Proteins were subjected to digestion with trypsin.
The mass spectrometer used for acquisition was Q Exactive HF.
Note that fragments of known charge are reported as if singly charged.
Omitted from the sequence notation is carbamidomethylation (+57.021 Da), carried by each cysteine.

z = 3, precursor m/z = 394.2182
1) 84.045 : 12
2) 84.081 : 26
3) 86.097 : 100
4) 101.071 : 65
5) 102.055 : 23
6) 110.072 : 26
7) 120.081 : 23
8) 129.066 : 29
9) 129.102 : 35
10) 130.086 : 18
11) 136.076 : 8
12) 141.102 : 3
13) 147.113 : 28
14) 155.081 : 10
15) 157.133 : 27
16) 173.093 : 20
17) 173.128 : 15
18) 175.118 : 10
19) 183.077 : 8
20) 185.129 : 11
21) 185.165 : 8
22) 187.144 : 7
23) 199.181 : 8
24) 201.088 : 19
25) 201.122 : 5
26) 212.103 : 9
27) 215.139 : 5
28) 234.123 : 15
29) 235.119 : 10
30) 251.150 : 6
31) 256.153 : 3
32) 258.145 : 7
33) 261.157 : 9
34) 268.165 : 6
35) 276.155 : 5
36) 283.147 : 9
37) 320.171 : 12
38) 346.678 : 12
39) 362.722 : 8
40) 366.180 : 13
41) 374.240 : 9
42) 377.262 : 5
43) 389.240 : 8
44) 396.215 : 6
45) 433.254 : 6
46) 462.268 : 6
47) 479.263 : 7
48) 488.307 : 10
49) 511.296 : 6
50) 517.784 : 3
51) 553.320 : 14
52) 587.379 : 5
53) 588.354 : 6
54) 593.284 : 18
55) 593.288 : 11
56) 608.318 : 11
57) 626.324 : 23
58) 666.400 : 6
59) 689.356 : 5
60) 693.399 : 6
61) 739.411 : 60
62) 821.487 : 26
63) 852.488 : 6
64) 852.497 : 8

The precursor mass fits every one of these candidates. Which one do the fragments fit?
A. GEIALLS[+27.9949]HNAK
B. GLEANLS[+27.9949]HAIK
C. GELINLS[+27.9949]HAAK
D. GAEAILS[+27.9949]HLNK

GAEAILS[+27.9949]HLNK, listed as D. The b and y ions that match come to 1 for A, 1 for B, 1 for C and 10 for D.

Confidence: 0.90
Peak assignments:
- 86.097: imm L/I
- 101.071: a2
- 739.411: y6
- 129.102: y1-H2O
- 129.066: b2
- 147.113: y1
- 157.133: int(AI-CO)
- 84.081: imm K-NH3
- 110.072: imm H
- 102.055: imm E
- 626.324: y5
- 173.093: int(AE-CO)
- 201.088: int(AE)
- 130.086: y1-NH3
- 366.180: int(LS[+27.9949]H)
- 84.045: imm E-H2O
- 608.318: y5-H2O
- 185.129: int(AI)
- 261.157: y2
- 374.240: y3
- 852.497: y7
- 183.077: int(AE-H2O)
- 479.263: int(ILS[+27.9949]H)
- 511.296: y4
- 251.150: int(HL)
- 462.268: y8 2+
- 256.153: y4 2+
- 517.784: y9-H2O 2+